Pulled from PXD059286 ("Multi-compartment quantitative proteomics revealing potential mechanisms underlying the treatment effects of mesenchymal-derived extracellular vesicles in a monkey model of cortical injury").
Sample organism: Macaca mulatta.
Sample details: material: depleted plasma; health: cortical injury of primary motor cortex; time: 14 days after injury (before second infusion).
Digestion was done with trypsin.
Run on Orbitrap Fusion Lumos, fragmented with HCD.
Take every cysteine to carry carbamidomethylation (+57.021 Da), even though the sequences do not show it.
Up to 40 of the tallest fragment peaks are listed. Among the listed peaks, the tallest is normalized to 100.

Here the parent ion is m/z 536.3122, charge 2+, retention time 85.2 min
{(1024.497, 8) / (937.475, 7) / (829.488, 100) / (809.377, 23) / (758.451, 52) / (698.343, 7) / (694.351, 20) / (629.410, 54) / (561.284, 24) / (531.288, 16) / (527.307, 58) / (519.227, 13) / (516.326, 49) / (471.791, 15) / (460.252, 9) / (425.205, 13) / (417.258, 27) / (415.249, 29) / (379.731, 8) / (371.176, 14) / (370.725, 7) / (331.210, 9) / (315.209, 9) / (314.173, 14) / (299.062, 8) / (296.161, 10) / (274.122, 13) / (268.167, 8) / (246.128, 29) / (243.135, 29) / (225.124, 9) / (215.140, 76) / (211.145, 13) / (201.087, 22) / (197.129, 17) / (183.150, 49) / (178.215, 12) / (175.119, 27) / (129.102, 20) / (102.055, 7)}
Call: ELAELVNKR (99%)
Modifications: none
Calculated mass: 1070.6084 Da
Precursor mass error: +1.3 ppm
Bonds covered: 7 of 8
Species: Macaca mulatta
Observed mass: 1070.610 Da
Peptide ends: one end was not made by the enzyme
Residues whose order the peaks leave open: N7-K8
Labelled peaks:
{(1024.497, 8) "?" / (937.475, 7) "?" / (829.488, 100) "y7" / (809.377, 23) "?" / (758.451, 52) "y6" / (698.343, 7) "?" / (694.351, 20) "?" / (629.410, 54) "y5" / (561.284, 24) "?" / (531.288, 16) "?" / (527.307, 58) "prec-H2O(2+)" / (519.227, 13) "?" / (516.326, 49) "y4" / (471.791, 15) "y8(2+)" / (460.252, 9) "?" / (425.205, 13) "b4-H2O" / (417.258, 27) "y3" / (415.249, 29) "y7(2+)" / (379.731, 8) "y6(2+)" / (371.176, 14) "?" / (370.725, 7) "y6-H2O(2+)" / (331.210, 9) "?" / (315.209, 9) "y5(2+)" / (314.173, 14) "b3" / (299.062, 8) "?" / (296.161, 10) "b3-H2O" / (274.122, 13) "?" / (268.167, 8) "?" / (246.128, 29) "?" / (243.135, 29) "b2" / (225.124, 9) "b2-H2O" / (215.140, 76) "a2" / (211.145, 13) "?" / (201.087, 22) "internal-AE" / (197.129, 17) "?" / (183.150, 49) "?" / (178.215, 12) "?" / (175.119, 27) "y1" / (129.102, 20) "?" / (102.055, 7) "a1"}